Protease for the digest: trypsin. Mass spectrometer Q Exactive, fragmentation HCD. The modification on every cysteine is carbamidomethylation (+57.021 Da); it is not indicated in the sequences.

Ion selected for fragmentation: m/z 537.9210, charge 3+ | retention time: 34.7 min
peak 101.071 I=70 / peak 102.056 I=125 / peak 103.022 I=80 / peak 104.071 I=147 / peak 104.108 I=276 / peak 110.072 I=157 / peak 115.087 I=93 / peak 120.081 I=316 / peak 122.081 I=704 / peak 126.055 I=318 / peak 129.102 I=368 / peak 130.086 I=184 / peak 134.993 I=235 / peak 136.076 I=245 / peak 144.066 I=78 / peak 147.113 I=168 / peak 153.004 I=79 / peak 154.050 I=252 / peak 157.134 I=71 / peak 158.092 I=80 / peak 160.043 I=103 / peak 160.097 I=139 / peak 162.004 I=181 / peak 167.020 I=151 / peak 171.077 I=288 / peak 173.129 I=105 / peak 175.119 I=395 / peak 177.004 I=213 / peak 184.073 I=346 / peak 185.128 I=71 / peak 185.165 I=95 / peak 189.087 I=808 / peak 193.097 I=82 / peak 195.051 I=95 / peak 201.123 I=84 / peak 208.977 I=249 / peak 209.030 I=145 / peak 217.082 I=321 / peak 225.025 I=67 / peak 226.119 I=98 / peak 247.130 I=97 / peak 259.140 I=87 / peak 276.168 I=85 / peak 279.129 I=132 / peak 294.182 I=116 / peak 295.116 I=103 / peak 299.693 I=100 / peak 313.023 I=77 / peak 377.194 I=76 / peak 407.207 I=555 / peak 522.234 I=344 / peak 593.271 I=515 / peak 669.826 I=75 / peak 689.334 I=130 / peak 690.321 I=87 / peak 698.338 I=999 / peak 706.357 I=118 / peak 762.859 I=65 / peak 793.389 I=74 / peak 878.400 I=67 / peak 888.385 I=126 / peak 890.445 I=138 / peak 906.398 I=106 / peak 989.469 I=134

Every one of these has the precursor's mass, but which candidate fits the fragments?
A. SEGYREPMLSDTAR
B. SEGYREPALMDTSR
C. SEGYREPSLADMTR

SEGYREPSLADMTR, listed as C. The b and y ions that match come to 8 for A, 8 for B and 13 for C.

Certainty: 99%
Interpreted peaks:
102.056 imm(E)
136.076 imm(Y)
157.134 internal LA-CO
158.092 y1-NH3
173.129 internal SL-CO
175.119 y1
185.128 internal LA
189.087 a2
201.123 internal SL
217.082 b2
259.140 y2-NH3
276.168 y2
377.194 internal GYR
407.207 y3
522.234 y4
593.271 b5
669.826 y11^2+
689.334 y6-NH3
698.338 y12^2+
706.357 y6
762.859 y13^2+
793.389 y7
878.400 a8
888.385 b8-H2O
890.445 y8
906.398 b8